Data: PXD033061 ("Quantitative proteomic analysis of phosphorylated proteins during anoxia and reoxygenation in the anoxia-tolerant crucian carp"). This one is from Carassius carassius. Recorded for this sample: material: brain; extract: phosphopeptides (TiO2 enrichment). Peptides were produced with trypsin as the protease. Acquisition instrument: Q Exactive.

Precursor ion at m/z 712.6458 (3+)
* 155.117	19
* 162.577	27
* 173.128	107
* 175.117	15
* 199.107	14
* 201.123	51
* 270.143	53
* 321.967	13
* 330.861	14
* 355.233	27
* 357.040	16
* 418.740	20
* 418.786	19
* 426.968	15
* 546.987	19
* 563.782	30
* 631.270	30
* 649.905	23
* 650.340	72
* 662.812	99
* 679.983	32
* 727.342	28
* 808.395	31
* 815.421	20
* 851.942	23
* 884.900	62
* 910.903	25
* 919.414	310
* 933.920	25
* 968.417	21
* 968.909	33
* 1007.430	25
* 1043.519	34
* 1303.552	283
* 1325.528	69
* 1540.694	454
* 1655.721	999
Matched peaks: 1655.721 -> y(14), 1540.694 -> y(13), 919.414 -> y(16)-H3PO4++, 173.128 -> a(2), 662.812 -> y(11)++, 884.900 -> y(15)++, 270.143 -> b(3)-H3PO4, 201.123 -> b(2), 679.983 -> prec-H3PO4+++, 808.395 -> y(6), 727.342 -> y(12)++, 968.417 -> y(16)++, 175.117 -> y(1)
Peptide call: SLS(ph)IDSETQATDEGYQRR
Confidence in the match: 90%
Alternatives: nothing close
PTMs: phosphorylation on S3 | Chemical formula: C83H135N26O38P | Calculated monoisotopic mass: 2134.9168 Da | Intensity explained: 72% | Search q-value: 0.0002